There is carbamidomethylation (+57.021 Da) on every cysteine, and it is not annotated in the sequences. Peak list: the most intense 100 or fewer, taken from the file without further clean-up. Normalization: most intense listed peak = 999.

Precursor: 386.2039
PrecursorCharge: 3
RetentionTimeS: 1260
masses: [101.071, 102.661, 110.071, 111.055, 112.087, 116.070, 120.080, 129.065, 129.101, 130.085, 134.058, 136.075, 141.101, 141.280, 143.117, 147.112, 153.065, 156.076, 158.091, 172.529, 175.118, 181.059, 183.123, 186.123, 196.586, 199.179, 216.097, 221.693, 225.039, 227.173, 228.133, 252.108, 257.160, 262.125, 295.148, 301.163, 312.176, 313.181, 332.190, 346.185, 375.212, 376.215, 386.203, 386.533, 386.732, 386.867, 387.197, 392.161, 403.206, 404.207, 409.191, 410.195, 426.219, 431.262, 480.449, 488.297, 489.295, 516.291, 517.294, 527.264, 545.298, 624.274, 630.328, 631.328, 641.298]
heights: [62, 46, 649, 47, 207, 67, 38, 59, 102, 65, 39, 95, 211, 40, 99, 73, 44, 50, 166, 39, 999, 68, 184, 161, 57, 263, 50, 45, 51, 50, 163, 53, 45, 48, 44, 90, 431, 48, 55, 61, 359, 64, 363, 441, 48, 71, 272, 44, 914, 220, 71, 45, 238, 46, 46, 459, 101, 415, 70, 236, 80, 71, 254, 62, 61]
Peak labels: 175.118: y1+, 312.176: y2+, 426.219: y3+, 527.264: y4+, 183.123: b1+, 346.185: b2+, 403.206: b3+, 516.291: b4+, 630.328: b5+, 158.091: y1-NH3+, 295.148: y2-NH3+, 409.191: y3-NH3+, 624.274: y5-NH3+, 375.212: a3+, 488.297: a4+, 386.203: precursor+++, 216.097: internal NT, 228.133: internal LN, 252.108: internal NH, 110.071: immonium H, 112.087: immonium R-NH3, 136.075: immonium Y, 313.181: y2+ 13C, 376.215: a3+ 13C, 404.207: b3+ 13C, 489.295: a4+ 13C, 517.294: b4+ 13C, 631.328: b5+ 13C
Possible identities: {"[Delta:H(2)C(2)]-RYGLNTNHR": "highly likely, 90%"}
Calculated mass: 1155.5897 Da; Share of listed intensity explained: 69%; Cleavages seen: 8 of 8; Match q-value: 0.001; Order not shown by the fragments: none

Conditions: Enzyme used for proteolysis: trypsin. The peptide ions were fragmented by HCD; the mass spectrometer was Q Exactive.